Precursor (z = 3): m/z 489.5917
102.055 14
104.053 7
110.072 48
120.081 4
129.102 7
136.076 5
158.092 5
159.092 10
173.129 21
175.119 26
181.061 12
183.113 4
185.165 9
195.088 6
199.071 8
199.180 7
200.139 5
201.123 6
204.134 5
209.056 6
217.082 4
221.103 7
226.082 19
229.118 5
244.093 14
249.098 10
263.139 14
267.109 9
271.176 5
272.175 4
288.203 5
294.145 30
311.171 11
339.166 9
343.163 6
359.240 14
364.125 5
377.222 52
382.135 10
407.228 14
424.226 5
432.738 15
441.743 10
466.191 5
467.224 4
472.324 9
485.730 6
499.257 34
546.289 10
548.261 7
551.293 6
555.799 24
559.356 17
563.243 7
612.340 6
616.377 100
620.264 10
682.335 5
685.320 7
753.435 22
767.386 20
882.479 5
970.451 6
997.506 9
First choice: ENLLDEHGSIALR (confident)
Theoretical neutral mass: 1465.7525 Da
Mass error: +0.5 ppm
Bond coverage: 11 of 12
Species: Dicentrarchus labrax
Order taken from the database: E1-N2
Peak identities:
  102.055 a1
  110.072 immonium H
  158.092 y1-NH3
  173.129 int(SI-CO)
  175.119 y1
  183.113 int(SI-H2O)
  195.088 int(HG)
  201.123 int(SI)
  226.082 b2-H2O
  229.118 int(LD)
  244.093 b2
  249.098 int(EH-H2O)
  267.109 int(EH)
  271.176 y2-NH3
  288.203 y2
  339.166 b3-H2O
  359.240 y3
  364.125 int(DEH-H2O)
  377.222 y7 2+
  382.135 int(DEH)
  432.738 y8-H2O 2+
  441.743 y8 2+
  472.324 y4
  499.257 y9 2+
  555.799 y10 2+
  559.356 y5
  612.340 y11 2+
  616.377 y6
  753.435 y7
  882.479 y8
  997.506 y9

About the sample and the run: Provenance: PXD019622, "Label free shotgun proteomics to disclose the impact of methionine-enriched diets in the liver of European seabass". The analysed material came from Dicentrarchus labrax. Recorded for this sample: material: liver; time: 85 days of feeding. Cleavage enzyme: trypsin. The measurements were made on Q Exactive.